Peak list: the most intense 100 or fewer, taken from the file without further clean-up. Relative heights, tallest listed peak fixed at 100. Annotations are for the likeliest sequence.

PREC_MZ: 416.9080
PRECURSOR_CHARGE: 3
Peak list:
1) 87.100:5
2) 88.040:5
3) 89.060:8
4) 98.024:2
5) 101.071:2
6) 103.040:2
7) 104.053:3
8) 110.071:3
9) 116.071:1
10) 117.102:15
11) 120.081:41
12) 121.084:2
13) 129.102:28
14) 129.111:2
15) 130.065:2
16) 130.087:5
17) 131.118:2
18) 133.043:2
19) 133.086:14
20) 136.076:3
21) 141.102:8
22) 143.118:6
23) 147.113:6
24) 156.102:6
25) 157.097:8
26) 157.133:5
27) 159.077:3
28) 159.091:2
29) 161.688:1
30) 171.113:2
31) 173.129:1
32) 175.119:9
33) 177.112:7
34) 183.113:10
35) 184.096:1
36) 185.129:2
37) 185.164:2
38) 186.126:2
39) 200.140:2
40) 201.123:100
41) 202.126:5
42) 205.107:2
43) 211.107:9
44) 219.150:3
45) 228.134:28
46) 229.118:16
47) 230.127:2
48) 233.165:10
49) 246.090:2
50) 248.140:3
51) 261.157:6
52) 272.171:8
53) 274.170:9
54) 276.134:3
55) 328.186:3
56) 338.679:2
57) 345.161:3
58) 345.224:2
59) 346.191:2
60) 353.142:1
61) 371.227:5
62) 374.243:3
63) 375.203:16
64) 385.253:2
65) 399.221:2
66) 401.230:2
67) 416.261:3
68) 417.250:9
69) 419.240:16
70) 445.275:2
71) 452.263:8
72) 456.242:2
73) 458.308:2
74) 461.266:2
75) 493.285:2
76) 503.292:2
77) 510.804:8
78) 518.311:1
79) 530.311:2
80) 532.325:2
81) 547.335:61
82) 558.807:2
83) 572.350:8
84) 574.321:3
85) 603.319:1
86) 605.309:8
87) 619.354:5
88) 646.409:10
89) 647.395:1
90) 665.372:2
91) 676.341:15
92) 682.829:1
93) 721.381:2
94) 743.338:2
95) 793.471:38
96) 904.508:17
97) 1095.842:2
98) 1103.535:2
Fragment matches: 147.113 -> y1, 547.335 -> y4, 274.170 -> y4^2, 646.409 -> y5, 793.471 -> y6, 461.266 -> y7^2, 510.804 -> y8^2, 229.118 -> b2, 328.186 -> b3, 456.242 -> b4, 603.319 -> b5, 129.102 -> y1-18, 130.087 -> y1-17, 530.311 -> y4-17, 904.508 -> y7-17, 211.107 -> b2-18, 88.040 -> a1, 201.123 -> a2, 200.140 -> internal VQ-28, 228.134 -> internal VQ, 248.140 -> internal QF-28, 276.134 -> internal QF, 375.203 -> internal VQF, 401.230 -> internal PFR, 101.071 -> immonium Q, 120.081 -> immonium F, 121.084 -> immonium F+i, 202.126 -> a2+i
Plausible peptides:
1. DIVQFVPFRK | 99%
Modified residues: none
Elemental formula: C60H93N15O14
Calculated mass: 1247.7026 Da
Intensity explained: 59%
Source protein: C2 domain-containing protein (NEMVEDRAFT_v1g228581, A7RRD6)
Protein positions: 477-486
Protein's organism: Nematostella vectensis
Stretches of unproven order: D1-I2, P7-R9

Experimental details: This one is from Nematostella vectensis. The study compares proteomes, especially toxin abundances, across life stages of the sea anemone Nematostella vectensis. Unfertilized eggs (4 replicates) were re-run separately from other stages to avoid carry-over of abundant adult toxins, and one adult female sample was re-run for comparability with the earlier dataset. Peptides were produced with trypsin as the protease. Acquired on Q Exactive. Note that fragments of known charge are reported as if singly charged.